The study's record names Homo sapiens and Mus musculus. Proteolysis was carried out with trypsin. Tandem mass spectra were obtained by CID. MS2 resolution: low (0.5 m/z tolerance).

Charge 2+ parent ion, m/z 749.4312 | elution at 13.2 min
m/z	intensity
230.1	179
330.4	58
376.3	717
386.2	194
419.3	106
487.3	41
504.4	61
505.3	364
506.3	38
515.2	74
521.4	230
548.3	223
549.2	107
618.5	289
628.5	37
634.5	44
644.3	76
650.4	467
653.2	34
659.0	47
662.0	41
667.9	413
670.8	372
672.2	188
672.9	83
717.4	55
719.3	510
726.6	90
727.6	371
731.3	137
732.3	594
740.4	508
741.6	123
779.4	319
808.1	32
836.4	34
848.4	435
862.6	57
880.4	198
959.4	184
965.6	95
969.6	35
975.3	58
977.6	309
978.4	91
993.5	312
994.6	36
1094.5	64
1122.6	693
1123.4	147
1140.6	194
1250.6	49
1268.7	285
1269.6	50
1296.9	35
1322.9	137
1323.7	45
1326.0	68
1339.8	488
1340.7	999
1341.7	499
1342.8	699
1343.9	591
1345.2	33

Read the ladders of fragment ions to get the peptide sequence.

Precursor neutral mass is 1496.848 Da (m/z 749.4312, charge state 2+).

From the C-terminus, the y series, with water plus one proton (19.018) as its origin:
y1 376.3: +357.3 = K(+229.16)
y2 505.3: +129.0 = E
y3 618.5: +113.2 = L/I
y4 719.3: +100.8 = T
y5 848.4: +129.1 = E
y6 977.6: +129.2 = E
Final y -> MH+: 520.3 = possibly K(+229.16) + Y (order not shown)

For the b series, read from the N-terminus and start from a proton (1.007):
b2 521.4: +520.4 = possibly K(+229.16) + Y (order not shown)
b3 650.4: +129.0 = E
b4 779.4: +129.0 = E
b5 880.4: +101.0 = T
b6 993.5: +113.1 = L/I
b7 1122.6: +129.1 = E
From the last b ion up to MH+ less water: 357.2 = K(+229.16)

Combined: <520.4>EETLEK(tmt). These steps give only the mass of each gap. I and L are not distinguished.

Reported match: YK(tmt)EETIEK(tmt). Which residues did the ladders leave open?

- YK(tmt): calculated 520.321, observed 520.4
Whole peptide: calculated 1496.849 Da, measured 1496.848.

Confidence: very high
Fragment ions: y1 (376.3), y2-H2O (487.3), b2-NH3 (504.4), y2 (505.3), y2 M+1 (506.3), b2 (521.4), y3 (618.5), b3 (650.4), y7-H2O²⁺ (659.0), y7²⁺ (667.9), y4 (719.3), p-H2O²⁺ (740.4), b4 (779.4), y5 (848.4), b5-H2O (862.6), b5 (880.4), y6-H2O (959.4), y6 (977.6), b6 (993.5), b6 M+1 (994.6), a7 (1094.5), b7 (1122.6)